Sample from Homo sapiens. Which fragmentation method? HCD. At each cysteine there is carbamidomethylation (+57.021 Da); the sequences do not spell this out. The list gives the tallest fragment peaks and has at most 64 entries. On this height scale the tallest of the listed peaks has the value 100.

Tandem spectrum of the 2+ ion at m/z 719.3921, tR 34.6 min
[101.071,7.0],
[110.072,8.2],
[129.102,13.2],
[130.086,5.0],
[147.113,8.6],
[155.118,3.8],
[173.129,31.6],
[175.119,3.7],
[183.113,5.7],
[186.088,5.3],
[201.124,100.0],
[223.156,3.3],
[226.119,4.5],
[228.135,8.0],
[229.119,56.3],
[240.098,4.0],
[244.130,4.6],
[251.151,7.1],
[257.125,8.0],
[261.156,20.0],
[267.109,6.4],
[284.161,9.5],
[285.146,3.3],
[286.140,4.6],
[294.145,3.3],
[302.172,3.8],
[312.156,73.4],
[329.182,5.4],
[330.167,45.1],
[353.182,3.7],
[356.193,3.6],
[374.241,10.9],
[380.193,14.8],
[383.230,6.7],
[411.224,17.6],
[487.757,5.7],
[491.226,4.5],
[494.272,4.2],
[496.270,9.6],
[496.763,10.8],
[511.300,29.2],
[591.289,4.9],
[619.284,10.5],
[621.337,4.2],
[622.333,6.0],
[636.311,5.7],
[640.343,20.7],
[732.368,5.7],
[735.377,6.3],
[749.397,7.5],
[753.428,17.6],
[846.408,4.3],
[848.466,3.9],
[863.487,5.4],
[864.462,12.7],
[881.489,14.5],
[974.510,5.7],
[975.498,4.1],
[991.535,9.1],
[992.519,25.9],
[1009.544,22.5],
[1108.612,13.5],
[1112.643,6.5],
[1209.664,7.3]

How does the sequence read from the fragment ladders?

From precursor m/z 719.3921 and charge 2+, the neutral mass comes to 1436.770 Da.

Start at 19.018 (water plus a proton) and follow the y series from the C-terminus:
y1 147.113: +128.095 = K
y2 261.156: +114.043 = N
y3 374.241: +113.085 = L/I
y4 511.300: +137.059 = H
y5 640.343: +129.043 = E
y6 753.428: +113.085 = L/I
y7 881.489: +128.061 = Q
y8 1009.544: +128.055 = Q
y9 1108.612: +99.068 = V
y10 1209.664: +101.052 = T
Delta mass, final y ion to intact peptide (MH+): 228.11 = a mass that would fit D + L/I, or E + V, or M + P

b series, read from the N-terminus, starting from a proton (1.007):
b2 229.119: +228.112 = a mass that would fit D + L/I, or E + V, or M + P
b3 330.167: +101.048 = T

Sequence with mass gaps: (228.112 Da)TVQQLEHLNK. Read L as L or I.

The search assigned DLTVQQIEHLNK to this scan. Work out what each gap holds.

The gap of 228.112 is DL, calculated 228.111.
Total: 1436.762 Da calculated, 1436.770 Da from the precursor.

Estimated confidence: 0.99
Peak labels:
mz,ion
101.071,Q immonium
110.072,H immonium
129.102,y1-H2O
130.086,y1-NH3
147.113,y1
201.124,a2
223.156,internal HL-CO
228.135,internal VQ
229.119,b2
244.130,y2-NH3
251.151,internal HL
257.125,internal QQ
261.156,y2
267.109,internal EH
302.172,a3
312.156,b3-H2O
329.182,internal TVQ
330.167,b3
356.193,internal VQQ
374.241,y3
380.193,internal IEH
411.224,b4-H2O
494.272,y4-NH3
496.270,y8-H2O++
496.763,y8-NH3++
511.300,y4
622.333,y5-H2O
640.343,y5
753.428,y6
864.462,y7-NH3
881.489,y7
991.535,y8-H2O
992.519,y8-NH3
1009.544,y8
1108.612,y9
1209.664,y10